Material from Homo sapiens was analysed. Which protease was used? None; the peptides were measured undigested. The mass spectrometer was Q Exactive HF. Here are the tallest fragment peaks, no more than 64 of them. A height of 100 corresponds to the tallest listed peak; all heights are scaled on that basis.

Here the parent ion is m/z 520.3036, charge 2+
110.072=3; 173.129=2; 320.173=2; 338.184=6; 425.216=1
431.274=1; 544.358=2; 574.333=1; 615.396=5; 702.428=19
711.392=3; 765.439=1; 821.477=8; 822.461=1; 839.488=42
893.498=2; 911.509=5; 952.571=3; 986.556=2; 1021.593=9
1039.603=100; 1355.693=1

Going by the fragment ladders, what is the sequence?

The precursor ion (m/z 520.3036, charge 2+) has a neutral mass of 1038.593 Da.

y-ion series, C-terminus onward, starting at 19.018 (water plus a proton):
y? 431.274: +412.256 = a stretch that the mass alone does not identify
y? 544.358: +113.084 = L/I
y? 615.396: +71.038 = A
y? 702.428: +87.032 = S
y? 839.488: +137.060 = H
y? 952.571: +113.083 = L/I
End of the y ladder to MH+: 87.03 = S

From a start of one proton (1.007), the b ions read from the N-terminal end:
b? 338.184: +337.177 = a stretch that the mass alone does not identify
b? 425.216: +87.032 = S
b? 765.439: +340.223 = a stretch that the mass alone does not identify
b? 893.498: +128.059 = Q
Final b -> MH+ less water: 128.09 = K

From b 765.439, y 431.274 and the neutral mass: 156.11 = R

The peptide that matches is SLHSAIRQK, with a calculated mass of 1038.593 Da. The masses do not tell L from I, so that choice is not read from the ladders.

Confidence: very strong
What each peak is:
110.07 immonium H
173.13 a2
320.17 b3-H2O
338.18 b3
425.22 b4
431.27 y3
544.36 y4
615.40 y5
702.43 y6
765.44 b7
821.48 y7-H2O
822.46 y7-NH3
839.49 y7
893.50 b8
952.57 y8
1039.60 p